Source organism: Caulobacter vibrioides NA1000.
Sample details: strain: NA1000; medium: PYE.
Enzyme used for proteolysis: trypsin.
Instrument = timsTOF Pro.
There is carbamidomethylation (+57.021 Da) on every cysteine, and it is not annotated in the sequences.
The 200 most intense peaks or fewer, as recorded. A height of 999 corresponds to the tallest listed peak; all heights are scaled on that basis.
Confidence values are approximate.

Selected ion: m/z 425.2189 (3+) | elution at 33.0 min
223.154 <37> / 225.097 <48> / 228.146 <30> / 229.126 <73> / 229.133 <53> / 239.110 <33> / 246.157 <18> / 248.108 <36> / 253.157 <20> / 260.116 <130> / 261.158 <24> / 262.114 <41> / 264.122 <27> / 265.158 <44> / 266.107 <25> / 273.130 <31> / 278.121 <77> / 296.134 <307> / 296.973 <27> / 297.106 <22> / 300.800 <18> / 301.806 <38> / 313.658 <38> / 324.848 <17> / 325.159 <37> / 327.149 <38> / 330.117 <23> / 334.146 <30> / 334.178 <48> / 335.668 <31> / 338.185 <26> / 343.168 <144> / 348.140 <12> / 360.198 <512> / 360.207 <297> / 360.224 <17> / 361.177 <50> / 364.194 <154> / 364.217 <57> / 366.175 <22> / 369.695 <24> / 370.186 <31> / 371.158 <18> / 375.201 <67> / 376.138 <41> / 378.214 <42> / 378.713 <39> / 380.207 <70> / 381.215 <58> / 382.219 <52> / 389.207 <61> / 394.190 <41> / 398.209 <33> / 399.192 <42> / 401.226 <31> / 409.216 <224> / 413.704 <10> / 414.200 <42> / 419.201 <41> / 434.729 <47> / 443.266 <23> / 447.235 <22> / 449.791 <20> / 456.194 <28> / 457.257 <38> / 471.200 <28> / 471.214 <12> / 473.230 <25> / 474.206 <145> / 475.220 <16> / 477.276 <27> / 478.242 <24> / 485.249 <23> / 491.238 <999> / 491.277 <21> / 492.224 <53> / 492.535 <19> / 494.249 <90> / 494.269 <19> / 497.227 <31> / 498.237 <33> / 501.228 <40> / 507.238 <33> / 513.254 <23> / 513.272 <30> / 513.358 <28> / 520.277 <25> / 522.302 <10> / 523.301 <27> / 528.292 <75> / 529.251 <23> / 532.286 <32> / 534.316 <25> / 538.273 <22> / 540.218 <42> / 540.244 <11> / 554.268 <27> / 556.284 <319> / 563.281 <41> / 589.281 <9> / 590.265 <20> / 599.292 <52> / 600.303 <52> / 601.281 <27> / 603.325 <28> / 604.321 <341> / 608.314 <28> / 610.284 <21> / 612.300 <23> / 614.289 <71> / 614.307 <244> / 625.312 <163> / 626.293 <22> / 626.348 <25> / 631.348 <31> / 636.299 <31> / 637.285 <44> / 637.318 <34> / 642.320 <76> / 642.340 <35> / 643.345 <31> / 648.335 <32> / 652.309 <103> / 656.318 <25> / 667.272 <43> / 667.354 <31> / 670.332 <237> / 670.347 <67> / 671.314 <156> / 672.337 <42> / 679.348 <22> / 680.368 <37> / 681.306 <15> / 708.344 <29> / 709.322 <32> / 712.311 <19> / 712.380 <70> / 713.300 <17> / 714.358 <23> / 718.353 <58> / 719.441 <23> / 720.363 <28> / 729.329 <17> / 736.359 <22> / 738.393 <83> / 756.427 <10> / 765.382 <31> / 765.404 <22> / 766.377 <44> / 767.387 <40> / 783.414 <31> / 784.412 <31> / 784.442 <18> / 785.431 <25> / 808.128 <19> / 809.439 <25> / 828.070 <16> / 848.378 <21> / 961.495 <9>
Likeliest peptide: ASHLFNLMNAR
Confidence in the match: 0.99
Competing matches: none found
Modifications: none | Molecular formula: C55H88N18O15S | Matched intensity: 44% | Organism: Caulobacter vibrioides
Assigned peaks: int SH at 225.097, y2-H2O at 228.146, y2-NH3 at 229.133, y2 at 246.157, int LF at 261.158, b3-H2O at 278.121, b3 at 296.134, b6-NH3^2+ at 327.149, b6^2+ at 335.668, y3-NH3 at 343.168, y3 at 360.198, int LFN at 375.201, b4 at 409.216, y4-H2O at 473.230, y4-NH3 at 474.206, int SHLF at 485.249, y4 at 491.238, a5 at 528.292, b5-H2O at 538.273, b5 at 556.284, y5 at 604.321, b6-H2O at 652.309, b6 at 670.332, y6 at 718.353, b7-H2O at 765.404, b7-NH3 at 766.377, b7 at 783.414, b7 iso1 at 784.412, y8-NH3 at 961.495